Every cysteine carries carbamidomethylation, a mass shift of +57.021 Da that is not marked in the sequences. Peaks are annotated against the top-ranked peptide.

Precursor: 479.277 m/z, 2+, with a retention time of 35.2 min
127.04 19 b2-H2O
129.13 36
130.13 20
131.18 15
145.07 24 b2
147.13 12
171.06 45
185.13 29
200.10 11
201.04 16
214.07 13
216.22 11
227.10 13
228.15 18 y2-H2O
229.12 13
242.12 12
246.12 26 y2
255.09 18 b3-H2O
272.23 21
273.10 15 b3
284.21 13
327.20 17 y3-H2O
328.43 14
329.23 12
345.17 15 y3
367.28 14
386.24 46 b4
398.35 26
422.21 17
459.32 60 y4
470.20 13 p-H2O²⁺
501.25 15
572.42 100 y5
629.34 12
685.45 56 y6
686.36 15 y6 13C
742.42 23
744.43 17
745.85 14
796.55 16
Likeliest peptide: GSQLLNVAR
ID confidence: 99%
Theoretical neutral mass: 956.5403 Da
Matched intensity: 49%
Cleavages seen: 6 of 8
Taxon: Mycolicibacterium smegmatis
Precursor neutral mass: 956.539 Da

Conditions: The material is from Mycolicibacterium smegmatis. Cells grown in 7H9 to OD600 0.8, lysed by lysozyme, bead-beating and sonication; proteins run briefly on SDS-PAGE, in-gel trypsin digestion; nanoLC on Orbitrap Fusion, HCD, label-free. The sample: material: whole cells; medium: Middlebrook 7H9; time: mid-exponential phase (OD600 0.8); genotype: nagA deletion mutant. The sample was digested using trypsin. The instrument was Orbitrap Fusion. Expect fragment mass errors of up to 0.5 m/z.